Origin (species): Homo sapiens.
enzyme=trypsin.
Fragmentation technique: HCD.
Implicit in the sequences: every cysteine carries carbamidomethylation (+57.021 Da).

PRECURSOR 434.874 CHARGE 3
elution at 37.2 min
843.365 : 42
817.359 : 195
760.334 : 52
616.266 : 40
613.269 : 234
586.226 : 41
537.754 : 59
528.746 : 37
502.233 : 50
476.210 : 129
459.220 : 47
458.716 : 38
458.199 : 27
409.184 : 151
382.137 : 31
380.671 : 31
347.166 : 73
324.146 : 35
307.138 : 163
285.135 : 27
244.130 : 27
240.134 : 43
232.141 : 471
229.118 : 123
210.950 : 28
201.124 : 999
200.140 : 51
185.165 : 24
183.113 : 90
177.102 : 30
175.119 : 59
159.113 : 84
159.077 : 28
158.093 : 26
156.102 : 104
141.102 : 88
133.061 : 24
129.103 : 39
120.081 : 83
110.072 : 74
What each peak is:
201.124: a2
232.141: y2
613.269: y5
817.359: y7
307.138: y5^2+
409.184: y7^2+
476.210: y4
229.118: b2
120.081: immonium F
110.072: immonium H
347.166: y3
537.754: y10^2+
175.119: y1
760.334: y6
502.233: y9^2+
458.716: y8^2+
528.746: y10-H2O^2+
380.671: y6^2+
382.137: internal HED
159.077: internal AS
458.199: y4-H2O
244.130: internal SVG
285.135: internal FH
158.093: y1-NH3
Ranking:
1. N[Deamidated]IASVGFHEDGR - 99%
PTMs: deamidation on N1; From protein: Target of rapamycin complex subunit LST8 (MLST8, Q9BVC4)